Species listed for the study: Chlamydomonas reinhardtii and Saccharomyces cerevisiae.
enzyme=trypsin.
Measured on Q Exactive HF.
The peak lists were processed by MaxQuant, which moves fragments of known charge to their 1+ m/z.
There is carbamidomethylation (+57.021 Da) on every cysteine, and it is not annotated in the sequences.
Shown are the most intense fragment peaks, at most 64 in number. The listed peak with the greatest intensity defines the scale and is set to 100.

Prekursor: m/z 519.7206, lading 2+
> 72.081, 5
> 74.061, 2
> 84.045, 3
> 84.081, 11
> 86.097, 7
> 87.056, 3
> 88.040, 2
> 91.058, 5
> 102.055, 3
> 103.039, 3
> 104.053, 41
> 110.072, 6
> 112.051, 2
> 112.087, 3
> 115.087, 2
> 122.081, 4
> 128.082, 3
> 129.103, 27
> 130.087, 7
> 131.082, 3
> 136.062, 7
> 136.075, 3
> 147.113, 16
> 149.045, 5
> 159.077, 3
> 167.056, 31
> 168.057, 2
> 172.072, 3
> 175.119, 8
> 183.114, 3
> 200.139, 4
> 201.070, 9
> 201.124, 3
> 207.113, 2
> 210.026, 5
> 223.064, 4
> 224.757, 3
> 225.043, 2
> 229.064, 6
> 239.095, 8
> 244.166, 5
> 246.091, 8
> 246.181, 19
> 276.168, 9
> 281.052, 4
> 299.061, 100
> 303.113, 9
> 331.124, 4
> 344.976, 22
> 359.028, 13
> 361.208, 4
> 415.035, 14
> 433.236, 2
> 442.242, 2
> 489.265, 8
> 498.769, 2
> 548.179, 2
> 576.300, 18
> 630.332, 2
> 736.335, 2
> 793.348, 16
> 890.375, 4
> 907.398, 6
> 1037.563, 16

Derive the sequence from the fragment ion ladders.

In neutral form, the 2+ precursor at m/z 519.7206 has a mass of 1037.427 Da.

From a start of water plus a proton (19.018), the y ions read from the C-terminal end:
y1 147.113: +128.095 = K
y2 246.181: +99.068 = V
y3 361.208: +115.027 = D
y? 489.265: +128.057 = a gap consistent with Q, or A + G
y? 576.300: +87.035 = S
y? 736.335: +160.035 = C(+57.02)
y? 793.348: +57.013 = G
y? 907.398: +114.050 = N
Final y -> MH+: 131.04 = M

b series (read from the N-terminus; start 1.007, a proton):
b2 246.091: +245.084 = a gap consistent with M + N
b3 303.113: +57.022 = G

Result: MNGCS<128.057>DVK, incomplete where a mass is shown.

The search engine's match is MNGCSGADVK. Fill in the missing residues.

GA accounts for the 128.057 gap (calc. 128.059).
Peptide mass: 1037.427 Da (calculated).

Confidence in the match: 99%
Fragment assignments: [(147.113, "y1"), (246.181, "y2"), (361.208, "y3"), (489.265, "y5"), (576.300, "y6"), (736.335, "y7"), (793.348, "y8"), (907.398, "y9"), (246.091, "b2"), (303.113, "b3"), (129.103, "y1-H2O"), (130.087, "y1-NH3"), (890.375, "y9-NH3"), (229.064, "b2-NH3"), (331.124, "int SGAD"), (72.081, "imm V"), (84.081, "imm K-NH3"), (87.056, "imm N"), (88.040, "imm D"), (104.053, "imm M")]